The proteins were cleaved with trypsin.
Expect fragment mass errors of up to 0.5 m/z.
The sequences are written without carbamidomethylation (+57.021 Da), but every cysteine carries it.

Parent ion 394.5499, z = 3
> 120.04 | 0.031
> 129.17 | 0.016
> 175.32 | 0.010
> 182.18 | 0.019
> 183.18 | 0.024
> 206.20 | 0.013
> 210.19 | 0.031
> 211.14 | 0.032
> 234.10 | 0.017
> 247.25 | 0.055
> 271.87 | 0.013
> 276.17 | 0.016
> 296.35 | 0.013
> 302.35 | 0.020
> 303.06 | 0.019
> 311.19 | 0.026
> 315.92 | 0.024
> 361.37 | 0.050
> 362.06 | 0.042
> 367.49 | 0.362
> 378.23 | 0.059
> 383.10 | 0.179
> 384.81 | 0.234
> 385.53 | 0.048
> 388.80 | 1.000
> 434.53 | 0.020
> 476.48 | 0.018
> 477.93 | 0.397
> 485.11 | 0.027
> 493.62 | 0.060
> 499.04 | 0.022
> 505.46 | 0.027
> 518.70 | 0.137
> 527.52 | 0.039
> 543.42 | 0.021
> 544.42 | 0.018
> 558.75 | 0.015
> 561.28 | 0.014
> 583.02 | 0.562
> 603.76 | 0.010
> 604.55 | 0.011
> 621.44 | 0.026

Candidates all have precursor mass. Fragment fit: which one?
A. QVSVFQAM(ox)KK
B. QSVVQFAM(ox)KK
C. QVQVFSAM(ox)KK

QVSVFQAM(ox)KK (A).

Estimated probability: 0.99
Identified fragments: 388.80 (parent-H2O+++), 477.93 (y8++), 384.81 (y6++), 247.25 (y4++), 527.52 (y9++), 211.14 (b2-NH3), 210.19 (b2-H2O), 120.04 (immonium F), 621.44 (y5), 311.19 (y5++), 434.53 (y7++)